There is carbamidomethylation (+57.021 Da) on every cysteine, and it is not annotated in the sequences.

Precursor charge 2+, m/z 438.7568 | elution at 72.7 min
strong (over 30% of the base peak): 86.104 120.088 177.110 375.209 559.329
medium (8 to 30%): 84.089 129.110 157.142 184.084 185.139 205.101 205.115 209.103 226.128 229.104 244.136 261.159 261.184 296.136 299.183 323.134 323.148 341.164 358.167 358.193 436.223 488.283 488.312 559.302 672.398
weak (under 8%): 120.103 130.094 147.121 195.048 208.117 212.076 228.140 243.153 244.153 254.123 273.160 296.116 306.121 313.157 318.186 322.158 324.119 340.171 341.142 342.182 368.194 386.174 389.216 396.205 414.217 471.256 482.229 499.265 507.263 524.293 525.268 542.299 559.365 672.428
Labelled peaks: 205.10 b(2) | 244.14 y(2)-NH3 | 261.16 y(2) | 318.19 b(3) | 375.21 y(3) | 471.26 y(4)-NH3 | 488.28 y(4) | 542.30 y(5)-NH3 | 559.33 y(5)
Proposed sequence: GFIAINNK, confident
Modifications: none
Mass error: +14.3 ppm
Intensity explained: 21%
Bond coverage: 5 of 7
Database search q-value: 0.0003
Residues whose order the peaks leave open: G1-F2, N7-K8

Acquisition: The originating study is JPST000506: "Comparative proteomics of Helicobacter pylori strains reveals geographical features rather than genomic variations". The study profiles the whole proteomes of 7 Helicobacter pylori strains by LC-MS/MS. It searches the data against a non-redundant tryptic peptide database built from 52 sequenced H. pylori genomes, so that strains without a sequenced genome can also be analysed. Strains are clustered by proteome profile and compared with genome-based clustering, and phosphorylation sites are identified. Sample conditions: organism: Helicobacter pylori. Digest: trypsin.